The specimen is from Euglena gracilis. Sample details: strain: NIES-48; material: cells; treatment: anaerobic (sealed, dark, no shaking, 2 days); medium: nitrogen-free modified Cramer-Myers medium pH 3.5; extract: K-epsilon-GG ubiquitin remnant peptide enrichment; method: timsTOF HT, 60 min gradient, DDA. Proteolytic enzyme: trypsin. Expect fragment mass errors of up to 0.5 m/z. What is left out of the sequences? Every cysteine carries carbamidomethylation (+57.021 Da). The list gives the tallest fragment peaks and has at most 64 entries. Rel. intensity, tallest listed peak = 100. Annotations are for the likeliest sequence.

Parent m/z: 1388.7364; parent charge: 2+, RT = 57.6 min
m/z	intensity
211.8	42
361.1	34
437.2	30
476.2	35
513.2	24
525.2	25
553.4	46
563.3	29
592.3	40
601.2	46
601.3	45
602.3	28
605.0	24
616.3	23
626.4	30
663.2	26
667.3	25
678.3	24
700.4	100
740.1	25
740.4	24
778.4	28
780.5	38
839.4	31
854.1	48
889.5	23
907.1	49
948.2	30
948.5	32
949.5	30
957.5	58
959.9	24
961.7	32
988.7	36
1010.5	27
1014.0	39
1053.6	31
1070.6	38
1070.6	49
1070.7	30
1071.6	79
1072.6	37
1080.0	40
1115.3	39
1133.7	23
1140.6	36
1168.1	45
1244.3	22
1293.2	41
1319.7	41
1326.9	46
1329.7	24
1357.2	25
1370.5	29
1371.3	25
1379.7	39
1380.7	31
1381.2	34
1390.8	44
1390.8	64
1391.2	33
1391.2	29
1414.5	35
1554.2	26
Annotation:
- 476.2: y4
- 740.4: y6 +YT
- 854.1: y15++
- 1010.5: y18++ +SLI
- 601.2: b6
- 700.4: b7 +V
- 957.5: b10 +GSL
- 1070.6: b11 +I
- 1379.7: p-H2O++
Candidate: LAM[Oxidation]LGVVGSLIPELQGQGAWYTLSEK (confidence 90%)
Mods: oxidation on M3; Elemental formula: C126H202N30O38S; Monoisotopic mass: 2775.4517 Da; Error: +2.4 ppm; Intensity explained: 19%; Bond coverage: 7 of 25; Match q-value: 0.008; Precursor neutral mass: 2775.458 Da